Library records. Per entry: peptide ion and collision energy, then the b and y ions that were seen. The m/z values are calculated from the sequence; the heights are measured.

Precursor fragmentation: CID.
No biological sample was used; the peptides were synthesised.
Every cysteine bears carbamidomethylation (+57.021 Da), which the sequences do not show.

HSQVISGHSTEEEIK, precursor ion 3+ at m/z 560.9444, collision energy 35
225.098, int 71 (b2)
226.616, int 36 (b4^2+)
260.197, int 268 (y2)
353.157, int 36 (b3)
389.239, int 54 (y3)
418.206, int 36 (y7^2+)
423.714, int 196 (b8^2+)
452.225, int 161 (b4)
467.230, int 161 (b9^2+)
486.735, int 107 (y8^2+)
515.246, int 125 (y9^2+)
517.754, int 107 (b10^2+)
518.282, int 89 (y4)
565.309, int 36 (b5)
582.276, int 107 (b11^2+)
615.304, int 54 (y11^2+)
646.797, int 125 (b12^2+)
647.325, int 107 (y5)
652.341, int 36 (b6)
664.838, int 125 (y12^2+)
709.363, int 107 (b7)
711.318, int 999 (b13^2+)
728.868, int 143 (y13^2+)
748.372, int 196 (y6)
767.860, int 107 (b14^2+)
772.384, int 482 (y14^2+)
835.404, int 285 (y7)
846.422, int 36 (b8)
1116.517, int 54 (y10)

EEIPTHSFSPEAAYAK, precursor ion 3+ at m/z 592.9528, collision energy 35
259.092, int 20 (b2)
326.669, int 80 (y6^2+)
354.172, int 120 (b6^2+)
375.195, int 400 (y7^2+)
418.711, int 110 (y8^2+)
452.250, int 20 (y4)
469.229, int 240 (b4)
492.245, int 20 (y9^2+)
523.287, int 40 (y5)
652.330, int 20 (y6)
654.815, int 30 (y12^2+)
703.341, int 999 (y13^2+)
749.383, int 200 (y7)
759.883, int 80 (y14^2+)
836.415, int 60 (y8)

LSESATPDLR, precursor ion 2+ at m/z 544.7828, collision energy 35
175.119, int 20 (y1)
201.123, int 100 (b2)
288.203, int 350 (y2)
330.166, int 60 (b3)
403.230, int 20 (y3)
417.198, int 110 (b4)
444.725, int 190 (y8^2+)
488.235, int 450 (b5)
500.283, int 999 (y4)
589.283, int 230 (b6)
601.330, int 999 (y5)
672.367, int 320 (y6)
759.400, int 440 (y7)
801.362, int 190 (b8)
888.442, int 290 (y8)
914.447, int 20 (b9)
975.474, int 70 (y9)

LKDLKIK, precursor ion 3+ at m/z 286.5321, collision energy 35
130.602, int 26 (y2^2+)
147.113, int 26 (y1)
251.192, int 631 (y4^2+)
260.197, int 118 (y2)
357.213, int 999 (b3)
372.753, int 39 (y6^2+)
388.292, int 118 (y3)

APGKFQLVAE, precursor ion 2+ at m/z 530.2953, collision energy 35
169.097, int 37 (b2)
219.098, int 439 (y2)
315.174, int 12 (b6^2+)
318.166, int 73 (y3)
354.214, int 61 (b4)
371.716, int 49 (b7^2+)
417.740, int 49 (y7^2+)
421.250, int 292 (b8^2+)
431.250, int 73 (y4)
446.250, int 49 (y8^2+)
456.769, int 585 (b9^2+)
494.777, int 305 (y9^2+)
501.282, int 37 (b5)
559.309, int 49 (y5)
629.341, int 110 (b6)
706.377, int 37 (y6)
742.425, int 231 (b7)
834.472, int 24 (y7)
841.493, int 999 (b8)
891.493, int 110 (y8)
912.530, int 195 (b9)